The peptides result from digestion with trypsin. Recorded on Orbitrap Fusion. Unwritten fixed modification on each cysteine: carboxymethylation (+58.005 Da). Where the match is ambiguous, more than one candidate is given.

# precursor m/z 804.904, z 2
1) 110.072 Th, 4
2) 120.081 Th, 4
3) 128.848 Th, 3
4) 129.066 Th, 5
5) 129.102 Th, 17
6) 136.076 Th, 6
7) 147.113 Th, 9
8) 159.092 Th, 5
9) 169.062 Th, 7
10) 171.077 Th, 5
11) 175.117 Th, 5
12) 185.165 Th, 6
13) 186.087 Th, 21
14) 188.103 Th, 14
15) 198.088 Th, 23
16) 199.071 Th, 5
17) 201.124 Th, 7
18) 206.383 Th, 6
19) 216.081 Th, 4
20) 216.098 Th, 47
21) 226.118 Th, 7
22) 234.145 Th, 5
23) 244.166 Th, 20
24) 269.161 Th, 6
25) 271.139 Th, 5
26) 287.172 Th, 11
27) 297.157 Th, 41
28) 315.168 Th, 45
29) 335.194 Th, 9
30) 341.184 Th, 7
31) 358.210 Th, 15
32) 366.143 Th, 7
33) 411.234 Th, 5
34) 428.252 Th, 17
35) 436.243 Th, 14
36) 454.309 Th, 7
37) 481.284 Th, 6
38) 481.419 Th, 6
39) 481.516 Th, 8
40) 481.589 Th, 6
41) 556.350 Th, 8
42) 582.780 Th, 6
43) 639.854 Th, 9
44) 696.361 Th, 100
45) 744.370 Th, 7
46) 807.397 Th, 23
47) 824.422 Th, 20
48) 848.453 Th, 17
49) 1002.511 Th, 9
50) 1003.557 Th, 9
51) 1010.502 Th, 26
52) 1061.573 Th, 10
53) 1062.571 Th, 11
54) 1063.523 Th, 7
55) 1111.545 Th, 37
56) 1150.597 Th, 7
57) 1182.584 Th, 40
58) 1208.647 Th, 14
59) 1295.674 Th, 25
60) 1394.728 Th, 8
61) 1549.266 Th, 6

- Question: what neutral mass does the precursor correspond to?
  1607.793 Da, i.e. (m/z − 1.00728) × 2.

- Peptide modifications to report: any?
  No modifications to list.

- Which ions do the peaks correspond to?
  147.113 (y1 +K) | 244.166 (y2 +P) | 358.210 (y3 +N) | 556.350 (y5 +VV) | 848.453 (y7 +YE) | 1061.573 (y9 +NV) | 1208.647 (y10 +F) | 186.087 (b2 +GQ) | 129.102 (y1-H2O) | 341.184 (y3-NH3) | 169.062 (b2-NH3) | 120.081 (immonium F) | 136.076 (immonium Y) | 1062.571 (y9 isotope)

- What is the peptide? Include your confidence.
  GQSQFNVYEVVNPK 98%
Apparently also in the isolation window: NTVLATWQPYTTSK [z=2] - 216.098 (b2) | 234.145 (y2) | 315.168 (b3) | 335.194 (y3) | 428.252 (b4) | 436.243 (y4) | 696.361 (y6) | 824.422 (y7) | 1010.502 (y8) | 1111.545 (y9) | 1182.584 (y10) | 1295.674 (y11)